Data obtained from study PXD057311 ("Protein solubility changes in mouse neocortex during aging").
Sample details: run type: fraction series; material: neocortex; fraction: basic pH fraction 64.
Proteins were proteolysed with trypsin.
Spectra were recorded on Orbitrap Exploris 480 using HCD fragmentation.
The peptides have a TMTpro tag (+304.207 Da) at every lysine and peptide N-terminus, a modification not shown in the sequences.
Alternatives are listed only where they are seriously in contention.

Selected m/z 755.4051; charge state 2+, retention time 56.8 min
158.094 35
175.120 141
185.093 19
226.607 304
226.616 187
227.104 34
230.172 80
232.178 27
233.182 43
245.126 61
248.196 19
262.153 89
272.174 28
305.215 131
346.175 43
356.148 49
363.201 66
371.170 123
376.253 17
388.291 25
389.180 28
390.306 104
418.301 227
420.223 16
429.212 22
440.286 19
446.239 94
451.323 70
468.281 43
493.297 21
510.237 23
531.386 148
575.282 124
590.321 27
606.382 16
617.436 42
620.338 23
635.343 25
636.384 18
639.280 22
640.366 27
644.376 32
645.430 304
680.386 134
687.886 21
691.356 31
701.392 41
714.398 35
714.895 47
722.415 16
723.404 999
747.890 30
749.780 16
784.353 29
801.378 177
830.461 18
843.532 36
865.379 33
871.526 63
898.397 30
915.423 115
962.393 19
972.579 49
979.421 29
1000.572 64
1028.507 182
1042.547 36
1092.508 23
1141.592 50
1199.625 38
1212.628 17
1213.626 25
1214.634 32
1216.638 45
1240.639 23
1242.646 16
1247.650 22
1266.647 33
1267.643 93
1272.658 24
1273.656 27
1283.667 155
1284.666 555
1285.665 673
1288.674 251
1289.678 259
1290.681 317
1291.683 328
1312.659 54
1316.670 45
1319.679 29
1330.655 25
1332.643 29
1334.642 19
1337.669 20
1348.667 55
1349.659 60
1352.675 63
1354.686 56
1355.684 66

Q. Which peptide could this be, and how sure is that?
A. LLNPEEM[Oxidation]TSR [99%]

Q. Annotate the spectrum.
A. 175.120: y1; 262.153: y2; 363.201: y3; 510.237: y4; 639.280: y5; 865.379: y7; 979.421: y8; 1092.508: y9; 418.301: b1; 531.386: b2; 645.430: b3; 871.526: b5; 1000.572: b6; 158.094: y1-NH3; 245.126: y2-NH3; 346.175: y3-NH3; 446.239: y4-CH4SO; 575.282: y5-CH4SO; 801.378: y7-CH4SO; 915.423: y8-CH4SO; 962.393: y8-NH3; 1028.507: y9-CH4SO; 390.306: a1; 617.436: a3; 843.532: a5; 972.579: a6; 723.404: prec-CH4SO++; 305.215: tag ion